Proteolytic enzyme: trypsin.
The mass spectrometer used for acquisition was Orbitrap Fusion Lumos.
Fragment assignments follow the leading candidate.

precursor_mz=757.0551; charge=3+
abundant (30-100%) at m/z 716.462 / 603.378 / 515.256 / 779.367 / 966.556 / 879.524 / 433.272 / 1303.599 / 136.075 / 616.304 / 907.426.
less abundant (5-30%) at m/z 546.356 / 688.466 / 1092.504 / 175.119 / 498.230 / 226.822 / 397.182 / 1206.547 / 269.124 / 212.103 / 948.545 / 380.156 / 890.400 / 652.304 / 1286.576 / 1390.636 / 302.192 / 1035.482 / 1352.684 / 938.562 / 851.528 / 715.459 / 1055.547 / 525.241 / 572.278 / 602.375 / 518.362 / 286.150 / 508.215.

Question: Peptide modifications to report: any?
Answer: Yes, it carries a TMTpro tag on the N-terminus.

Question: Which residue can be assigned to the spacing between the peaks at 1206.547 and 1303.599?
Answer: The match is proline (P): gap 97.052, residue mass 97.053.

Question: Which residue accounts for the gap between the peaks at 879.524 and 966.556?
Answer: The interval measures 87.032 and matches serine (S), residue mass 87.032.

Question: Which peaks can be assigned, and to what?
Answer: 175.119 -> y1 +R, 515.256 -> y4 +PQD, 616.304 -> y5 +T, 779.367 -> y6 +Y, 907.426 -> y7 +Q, 1035.482 -> y8 +Q, 1092.504 -> y9 +G, 1206.547 -> y10 +N, 1303.599 -> y11 +P, 652.304 -> y11(2+), 1390.636 -> y12 +S, 433.272 -> b1 +[TMTpro]-Q, 546.356 -> b2 +I, 603.378 -> b3 +G, 716.462 -> b4 +I, 879.524 -> b5 +Y, 966.556 -> b6 +S, 498.230 -> y4-NH3, 890.400 -> y7-NH3, 1286.576 -> y11-NH3, 948.545 -> b6-H2O, 518.362 -> a2, 688.466 -> a4, 851.528 -> a5, 938.562 -> a6, 212.103 -> internal PN, 269.124 -> internal PNG, 397.182 -> internal PNGQ, 525.241 -> internal PNGQQ, 136.075 -> imm Y

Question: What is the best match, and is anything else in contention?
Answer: [TMTpro]-QIGIYSPNGQQYTPQDR
Chance of being right: 99%